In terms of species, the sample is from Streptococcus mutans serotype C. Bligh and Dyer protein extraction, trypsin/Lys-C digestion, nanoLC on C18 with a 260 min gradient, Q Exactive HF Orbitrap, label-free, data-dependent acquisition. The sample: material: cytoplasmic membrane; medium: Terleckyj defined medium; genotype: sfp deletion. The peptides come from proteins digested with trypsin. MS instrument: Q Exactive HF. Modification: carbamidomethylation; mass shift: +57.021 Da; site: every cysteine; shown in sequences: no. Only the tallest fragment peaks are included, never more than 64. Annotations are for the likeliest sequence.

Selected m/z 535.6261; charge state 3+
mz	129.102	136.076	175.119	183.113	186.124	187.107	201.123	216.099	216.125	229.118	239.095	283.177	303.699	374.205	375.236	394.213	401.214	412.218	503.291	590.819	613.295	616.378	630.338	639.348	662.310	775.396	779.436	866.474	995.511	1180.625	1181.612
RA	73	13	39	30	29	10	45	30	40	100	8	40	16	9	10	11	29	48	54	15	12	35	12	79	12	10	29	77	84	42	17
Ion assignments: y1 (175.12), y3 (375.24), y4 (503.29), y5 (616.38), y6 (779.44), y7 (866.47), y8 (995.51), y10 (1180.63), y10²⁺ (590.82), y11²⁺ (639.35), b2 (229.12), y11-H2O²⁺ (630.34), a2 (201.12), int GK (186.12), int PGK (283.18), int PGKE (412.22), int PGKESY (662.31), Imm-Y (136.08)
What it could be: {"IDVPGKESYIQTVR": 0.99}
Error: -0.3 ppm
Explained intensity: 72%
Backbone bonds with an ion: 10 of 13
Measured neutral mass: 1603.856 Da
Residues whose order the peaks leave open: I1-D2, G5-K6, T12-V13